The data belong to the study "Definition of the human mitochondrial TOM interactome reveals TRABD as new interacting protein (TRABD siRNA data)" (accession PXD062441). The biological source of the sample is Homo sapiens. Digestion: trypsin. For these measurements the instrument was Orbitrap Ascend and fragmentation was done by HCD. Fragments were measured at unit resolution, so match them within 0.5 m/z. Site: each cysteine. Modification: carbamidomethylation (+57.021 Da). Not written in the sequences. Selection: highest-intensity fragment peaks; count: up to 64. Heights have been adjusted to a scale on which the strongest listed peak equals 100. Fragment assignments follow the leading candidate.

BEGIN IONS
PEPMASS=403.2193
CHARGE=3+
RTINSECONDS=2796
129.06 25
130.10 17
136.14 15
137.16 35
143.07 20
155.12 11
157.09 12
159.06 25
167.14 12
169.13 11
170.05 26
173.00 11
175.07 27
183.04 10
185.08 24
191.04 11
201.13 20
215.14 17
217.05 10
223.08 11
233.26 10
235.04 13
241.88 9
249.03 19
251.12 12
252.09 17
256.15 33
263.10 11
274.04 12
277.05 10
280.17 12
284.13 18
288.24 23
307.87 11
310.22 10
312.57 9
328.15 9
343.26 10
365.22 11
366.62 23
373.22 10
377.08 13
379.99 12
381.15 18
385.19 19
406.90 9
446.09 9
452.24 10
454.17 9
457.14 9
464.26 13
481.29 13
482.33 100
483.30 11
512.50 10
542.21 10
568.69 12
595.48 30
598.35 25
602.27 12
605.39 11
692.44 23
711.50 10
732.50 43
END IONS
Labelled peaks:
185.08 y1 +R[Label:13C(6)15N(4)]
385.19 y3 +SL
482.33 y4 +P
595.48 y5 +L
732.50 y6 +H
129.06 b2 +AG
512.50 b10^2+
483.30 y4 isotope
Top hit: AGAFEHLPSLR[Label:13C(6)15N(4)]
Reliability: almost certain, 99%
Formula: C48[13C]6H84N12[15N]4O15
Calculated mass: 1206.6385 Da
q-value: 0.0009
From protein: Trophoblast glycoprotein (TPBG, Q13641)
Location: 135-145
Observed mass: 1206.636 Da